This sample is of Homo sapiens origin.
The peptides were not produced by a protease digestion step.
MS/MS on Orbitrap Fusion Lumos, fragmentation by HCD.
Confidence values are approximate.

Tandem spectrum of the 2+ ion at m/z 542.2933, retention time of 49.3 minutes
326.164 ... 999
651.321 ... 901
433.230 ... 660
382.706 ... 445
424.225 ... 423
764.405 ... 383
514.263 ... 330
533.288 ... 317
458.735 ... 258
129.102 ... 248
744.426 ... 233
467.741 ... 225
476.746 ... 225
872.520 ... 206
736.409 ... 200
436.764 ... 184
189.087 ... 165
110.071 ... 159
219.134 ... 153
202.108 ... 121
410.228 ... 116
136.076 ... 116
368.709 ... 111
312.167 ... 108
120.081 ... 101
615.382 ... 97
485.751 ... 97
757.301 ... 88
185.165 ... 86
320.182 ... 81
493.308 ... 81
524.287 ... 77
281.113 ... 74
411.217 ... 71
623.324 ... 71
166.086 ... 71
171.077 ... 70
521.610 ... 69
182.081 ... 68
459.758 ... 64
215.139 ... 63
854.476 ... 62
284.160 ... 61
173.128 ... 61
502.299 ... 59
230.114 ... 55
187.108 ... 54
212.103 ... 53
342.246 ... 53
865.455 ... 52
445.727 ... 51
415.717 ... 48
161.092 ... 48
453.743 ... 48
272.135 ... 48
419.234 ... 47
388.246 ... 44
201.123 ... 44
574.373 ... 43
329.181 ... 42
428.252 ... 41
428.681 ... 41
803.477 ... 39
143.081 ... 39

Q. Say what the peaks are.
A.
* 326.164 = b5 2+
* 651.321 = b5
* 433.230 = b7 2+
* 382.706 = b6 2+
* 424.225 = b7-H2O 2+
* 764.405 = b6
* 514.263 = b4
* 533.288 = precursor-H2O 2+
* 467.741 = b8-H2O 2+
* 476.746 = b8 2+
* 736.409 = a6
* 189.087 = internal TS
* 110.071 = immonium H
* 219.134 = y2
* 320.182 = y3
* 623.324 = a5
* 171.077 = internal TS-H2O
* 215.139 = internal LT
* 865.455 = b7
* 161.092 = internal TS-CO
* 272.135 = b2
* 201.123 = y2-H2O

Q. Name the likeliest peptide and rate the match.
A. {"RDIEHLTSL": "99%"}

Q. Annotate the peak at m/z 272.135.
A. That peak, m/z 272.135, is b2: the first 2 residues (RD), charge 1+.

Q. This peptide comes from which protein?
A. Autotaxin (ENPP2, Q13822), residues 828 to 836.